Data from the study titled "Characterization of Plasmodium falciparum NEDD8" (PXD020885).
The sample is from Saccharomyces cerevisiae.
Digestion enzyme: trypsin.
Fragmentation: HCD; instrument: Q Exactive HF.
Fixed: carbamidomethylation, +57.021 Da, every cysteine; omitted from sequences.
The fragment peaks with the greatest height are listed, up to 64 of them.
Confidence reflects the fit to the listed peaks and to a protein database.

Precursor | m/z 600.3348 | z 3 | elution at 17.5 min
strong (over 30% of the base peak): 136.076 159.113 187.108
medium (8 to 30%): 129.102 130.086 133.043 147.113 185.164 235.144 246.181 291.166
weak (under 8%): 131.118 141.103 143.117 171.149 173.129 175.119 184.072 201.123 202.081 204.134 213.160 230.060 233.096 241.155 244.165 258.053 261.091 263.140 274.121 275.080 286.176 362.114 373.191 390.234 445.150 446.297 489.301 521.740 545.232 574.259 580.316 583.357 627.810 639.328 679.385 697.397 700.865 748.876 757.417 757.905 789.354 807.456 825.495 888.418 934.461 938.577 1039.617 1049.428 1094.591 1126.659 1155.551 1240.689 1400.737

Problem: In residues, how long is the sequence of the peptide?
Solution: 16 amino acid residues.

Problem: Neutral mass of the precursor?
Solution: Taking the proton mass 1.00728 off the m/z and then multiplying by 3 gives 1797.983 Da.

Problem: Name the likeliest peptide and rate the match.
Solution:
1. SVVLCNSTIKNHSLVK (very high, 99%)

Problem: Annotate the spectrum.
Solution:
  147.113 y1
  246.181 y2
  446.297 y4
  583.357 y5
  697.397 y6
  825.495 y7
  938.577 y8
  1039.617 y9
  1126.659 y10
  1240.689 y11
  1400.737 y12
  700.865 y12^2
  757.417 y13^2
  187.108 b2
  286.176 b3
  129.102 y1-H2O
  130.086 y1-NH3
  679.385 y6-H2O
  159.113 a2
  173.129 int(SL-CO)
  184.072 int(NS-H2O)
  185.164 int(VL-CO)
  201.123 int(SL)
  202.081 int(NS)
  213.160 int(VL)
  274.121 int(LC)
  275.080 int(CN)
  362.114 int(CNS)
  373.191 int(VLC)
  133.043 imm(C(cam))

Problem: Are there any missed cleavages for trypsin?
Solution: Missed cleavages: 1; C-terminal to K10.

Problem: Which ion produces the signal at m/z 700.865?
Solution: m/z 700.865: y12^2, the last 12 residues (CNSTIKNHSLVK), charge 2+.